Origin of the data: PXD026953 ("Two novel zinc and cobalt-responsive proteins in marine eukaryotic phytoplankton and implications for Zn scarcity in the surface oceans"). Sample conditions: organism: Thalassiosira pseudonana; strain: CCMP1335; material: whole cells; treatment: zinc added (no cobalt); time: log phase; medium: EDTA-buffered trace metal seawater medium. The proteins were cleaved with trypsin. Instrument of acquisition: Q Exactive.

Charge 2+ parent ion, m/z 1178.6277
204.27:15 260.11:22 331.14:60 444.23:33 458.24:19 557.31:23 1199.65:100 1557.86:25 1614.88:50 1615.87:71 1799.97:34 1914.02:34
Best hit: VC[+57.0215]AILGQGGTSIPDIVETVEAVK
Certainty: probable, 90%
Modifications: carbamidomethylation on C2
Chemical formula: C102H174N26O35S
Precursor mass error: +2.2 ppm
Explained peaks:
m/z 260.11: b2
m/z 331.14: b3
m/z 444.23: b4
m/z 458.24: int. C[+57.0215]AIL
m/z 557.31: b5
m/z 1199.65: y11
m/z 1557.86: y15
m/z 1614.88: y16
m/z 1799.97: y18